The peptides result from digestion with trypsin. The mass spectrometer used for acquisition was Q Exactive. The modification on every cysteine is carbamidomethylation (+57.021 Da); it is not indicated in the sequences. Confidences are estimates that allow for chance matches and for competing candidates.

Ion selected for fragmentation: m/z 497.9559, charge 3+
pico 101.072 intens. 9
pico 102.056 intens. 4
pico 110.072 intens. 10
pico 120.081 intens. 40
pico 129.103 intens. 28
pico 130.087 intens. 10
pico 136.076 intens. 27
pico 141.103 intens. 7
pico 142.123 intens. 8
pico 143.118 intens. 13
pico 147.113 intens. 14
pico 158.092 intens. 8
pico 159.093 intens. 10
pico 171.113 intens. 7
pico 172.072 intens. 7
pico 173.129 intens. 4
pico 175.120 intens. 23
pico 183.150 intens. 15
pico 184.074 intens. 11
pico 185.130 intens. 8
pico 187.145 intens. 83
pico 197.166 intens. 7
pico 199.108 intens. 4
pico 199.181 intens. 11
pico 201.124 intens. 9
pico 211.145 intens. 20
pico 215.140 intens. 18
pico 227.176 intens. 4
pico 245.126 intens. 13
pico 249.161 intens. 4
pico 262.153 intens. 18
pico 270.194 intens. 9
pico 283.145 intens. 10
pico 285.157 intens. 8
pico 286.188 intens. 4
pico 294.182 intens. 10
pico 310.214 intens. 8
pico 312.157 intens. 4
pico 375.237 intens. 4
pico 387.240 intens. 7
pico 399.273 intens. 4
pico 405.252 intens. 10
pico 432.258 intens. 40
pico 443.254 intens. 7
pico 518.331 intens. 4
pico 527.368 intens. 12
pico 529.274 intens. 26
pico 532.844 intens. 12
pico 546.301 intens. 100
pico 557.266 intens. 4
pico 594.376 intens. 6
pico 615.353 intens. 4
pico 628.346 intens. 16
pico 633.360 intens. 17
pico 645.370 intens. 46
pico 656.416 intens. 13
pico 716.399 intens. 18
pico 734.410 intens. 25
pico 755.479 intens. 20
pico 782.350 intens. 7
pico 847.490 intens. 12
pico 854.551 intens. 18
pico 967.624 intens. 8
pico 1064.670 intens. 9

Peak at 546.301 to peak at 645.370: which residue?
For a gap of 99.069, the match is valine (V), with residue mass 99.068.

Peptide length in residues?
Residue count: 13.

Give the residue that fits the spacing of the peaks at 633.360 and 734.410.
Observed difference: 101.050. Matching residue: threonine (T). Residue mass: 101.048.

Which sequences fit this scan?
1. KYILDTLVNGLSR: 99%

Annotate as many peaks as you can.
imm(Y) at 136.08, internal GL-CO at 143.12, y1-NH3 at 158.09, internal GL at 171.11, internal NG at 172.07, internal LS-CO at 173.13, y1 at 175.12, internal TL-CO at 187.15, internal IL-CO at 199.18, internal LS at 201.12, internal TL at 215.14, internal IL at 227.18, y2-NH3 at 245.13, y2 at 262.15, internal NGL at 285.16, y3 at 375.24, b3-H2O at 387.24, b3 at 405.25, y4 at 432.26, internal ILDT at 443.25, b4 at 518.33, y5-NH3 at 529.27, y5 at 546.30, b5-H2O at 615.35, y6-NH3 at 628.35, b5 at 633.36, y6 at 645.37, b6-H2O at 716.40, b6 at 734.41, b7 at 847.49

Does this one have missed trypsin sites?
The missed-cleavage count is 1, with no cut after K1.

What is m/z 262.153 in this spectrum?
The ion at m/z 262.153 is y2, corresponding to the last 2 residues (SR), charge 1+.

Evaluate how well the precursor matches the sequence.
From the calculated m/z, 497.9558, an error of +0.1 ppm follows.

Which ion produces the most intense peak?
mz=546.301; ion=y5; description=the last 5 residues (NGLSR), charge 1+